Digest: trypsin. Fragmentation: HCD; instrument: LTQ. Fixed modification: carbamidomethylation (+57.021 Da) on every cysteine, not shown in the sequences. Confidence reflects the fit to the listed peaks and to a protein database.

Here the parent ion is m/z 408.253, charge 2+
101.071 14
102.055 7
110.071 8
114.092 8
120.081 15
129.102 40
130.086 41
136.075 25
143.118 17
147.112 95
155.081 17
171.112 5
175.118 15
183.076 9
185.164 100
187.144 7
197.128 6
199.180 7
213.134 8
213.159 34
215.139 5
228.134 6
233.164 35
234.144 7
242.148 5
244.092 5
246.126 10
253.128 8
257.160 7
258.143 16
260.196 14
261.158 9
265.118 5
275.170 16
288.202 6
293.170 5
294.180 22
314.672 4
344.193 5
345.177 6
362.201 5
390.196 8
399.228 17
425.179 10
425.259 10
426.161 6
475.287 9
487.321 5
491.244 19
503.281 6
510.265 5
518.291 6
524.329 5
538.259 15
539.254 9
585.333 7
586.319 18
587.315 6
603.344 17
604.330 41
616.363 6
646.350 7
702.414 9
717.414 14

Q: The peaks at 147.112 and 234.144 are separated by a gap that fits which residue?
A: Taking the difference yields 87.032, in agreement with serine (S), residue mass 87.032.

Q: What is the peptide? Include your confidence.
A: LVQLQSK (prob. 0.99)

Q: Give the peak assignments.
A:
imm Q 101.071
y1-H2O 129.102
y1-NH3 130.086
y1 147.112
a2 185.164
b2 213.159
y2 234.144
y5-H2O++ 293.170
y3-H2O 344.193
y3-NH3 345.177
y3 362.201
y4 475.287
y5-H2O 585.333
y5-NH3 586.319
y5 603.344
y6 702.414